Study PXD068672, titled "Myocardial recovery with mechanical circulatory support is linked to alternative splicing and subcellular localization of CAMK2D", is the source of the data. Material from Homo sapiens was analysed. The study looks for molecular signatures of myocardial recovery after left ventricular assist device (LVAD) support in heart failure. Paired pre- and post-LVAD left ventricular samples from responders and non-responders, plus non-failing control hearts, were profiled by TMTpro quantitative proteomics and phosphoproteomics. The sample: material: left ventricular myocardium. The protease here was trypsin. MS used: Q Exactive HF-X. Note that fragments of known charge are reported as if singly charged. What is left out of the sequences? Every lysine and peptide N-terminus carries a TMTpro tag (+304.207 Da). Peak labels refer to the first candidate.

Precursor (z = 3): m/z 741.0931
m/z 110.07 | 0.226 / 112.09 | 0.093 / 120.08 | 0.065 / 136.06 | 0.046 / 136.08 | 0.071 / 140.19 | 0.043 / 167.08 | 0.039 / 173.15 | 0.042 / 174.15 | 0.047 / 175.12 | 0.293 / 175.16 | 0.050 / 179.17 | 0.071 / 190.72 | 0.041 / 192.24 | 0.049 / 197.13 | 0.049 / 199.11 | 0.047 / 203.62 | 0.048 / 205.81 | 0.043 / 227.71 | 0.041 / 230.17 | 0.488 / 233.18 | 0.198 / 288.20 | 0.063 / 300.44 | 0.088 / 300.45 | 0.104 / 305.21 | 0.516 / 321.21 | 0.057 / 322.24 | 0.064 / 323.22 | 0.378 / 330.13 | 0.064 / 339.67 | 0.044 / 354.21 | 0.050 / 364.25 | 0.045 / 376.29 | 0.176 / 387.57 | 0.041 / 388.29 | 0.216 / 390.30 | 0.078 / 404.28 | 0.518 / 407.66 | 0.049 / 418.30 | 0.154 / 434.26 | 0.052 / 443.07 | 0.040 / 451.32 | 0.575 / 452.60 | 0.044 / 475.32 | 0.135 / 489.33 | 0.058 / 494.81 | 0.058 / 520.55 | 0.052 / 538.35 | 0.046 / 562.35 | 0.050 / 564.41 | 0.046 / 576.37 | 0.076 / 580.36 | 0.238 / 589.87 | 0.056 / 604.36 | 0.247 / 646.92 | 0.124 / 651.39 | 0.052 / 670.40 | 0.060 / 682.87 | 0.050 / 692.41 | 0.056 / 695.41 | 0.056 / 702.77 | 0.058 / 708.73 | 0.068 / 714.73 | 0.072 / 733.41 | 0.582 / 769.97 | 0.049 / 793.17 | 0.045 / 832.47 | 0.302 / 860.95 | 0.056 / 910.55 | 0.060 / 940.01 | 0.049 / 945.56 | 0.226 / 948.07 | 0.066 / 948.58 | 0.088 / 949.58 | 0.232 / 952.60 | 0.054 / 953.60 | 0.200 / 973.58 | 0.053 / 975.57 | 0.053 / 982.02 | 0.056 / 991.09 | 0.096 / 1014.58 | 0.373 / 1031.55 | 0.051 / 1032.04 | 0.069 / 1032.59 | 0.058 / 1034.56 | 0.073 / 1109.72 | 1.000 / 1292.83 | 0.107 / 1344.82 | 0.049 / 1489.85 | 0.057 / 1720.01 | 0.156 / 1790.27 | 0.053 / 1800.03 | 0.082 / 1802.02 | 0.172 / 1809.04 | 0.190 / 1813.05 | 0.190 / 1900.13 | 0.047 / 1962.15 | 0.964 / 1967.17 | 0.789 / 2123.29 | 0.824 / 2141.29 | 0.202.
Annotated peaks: 451.32 (y1); 580.36 (y2); 1109.72 (y4); 695.41 (y6^2); 404.28 (b1); 475.32 (b2); 604.36 (b3); 733.41 (b4); 832.47 (b5); 945.56 (b6); 562.35 (y2-H2O); 589.87 (y5-H3PO4^2); 1720.01 (y10-H3PO4); 1014.58 (b7-H3PO4); 376.29 (a1); 576.37 (a3); 330.13 (int(AEE)); 305.21 (whole tag)
Suggested sequence: VAEEVLS[Phospho]PKEK (prob. 0.99)
Mods: phosphorylation on S7 | Calculated mass: 2220.2588 Da | Precursor error: -0.6 ppm | Intensity explained: 36% | Neutral mass: 2220.257 Da